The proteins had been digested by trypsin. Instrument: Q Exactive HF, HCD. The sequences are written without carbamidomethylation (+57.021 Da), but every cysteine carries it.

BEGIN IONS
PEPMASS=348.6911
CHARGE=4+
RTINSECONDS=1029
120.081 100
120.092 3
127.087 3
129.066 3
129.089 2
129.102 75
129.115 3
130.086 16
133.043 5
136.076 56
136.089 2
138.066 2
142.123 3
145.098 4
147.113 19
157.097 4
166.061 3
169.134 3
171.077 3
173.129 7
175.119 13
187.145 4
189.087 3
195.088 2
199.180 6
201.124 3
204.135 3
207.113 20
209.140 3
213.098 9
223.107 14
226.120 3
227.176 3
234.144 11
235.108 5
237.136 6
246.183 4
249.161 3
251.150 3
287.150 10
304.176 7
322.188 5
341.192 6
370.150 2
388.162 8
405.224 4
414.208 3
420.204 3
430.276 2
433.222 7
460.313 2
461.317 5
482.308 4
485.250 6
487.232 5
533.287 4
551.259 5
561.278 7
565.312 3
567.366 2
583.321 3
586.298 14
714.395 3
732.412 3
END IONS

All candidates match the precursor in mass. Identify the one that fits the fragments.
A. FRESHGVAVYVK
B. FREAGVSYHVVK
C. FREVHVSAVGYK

B = FREAGVSYHVVK. b and y ions matched: 4 for A, 8 for B and 3 for C.

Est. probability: 99%
What each peak is:
147.11 → y1
246.18 → y2
173.13 → y3²⁺
482.31 → y4
732.41 → y6
304.18 → b2
433.22 → b3
561.28 → b5
129.10 → y1-H2O
130.09 → y1-NH3
714.40 → y6-H2O
287.15 → b2-NH3
487.23 → b4-NH3
405.22 → a3
533.29 → a5
129.07 → internal AG
157.10 → internal GV
209.14 → internal HV-CO
237.14 → internal HV
370.15 → internal SYH-H2O
388.16 → internal SYH
414.21 → internal REAG
120.08 → immonium F
129.12 → immonium R
136.08 → immonium Y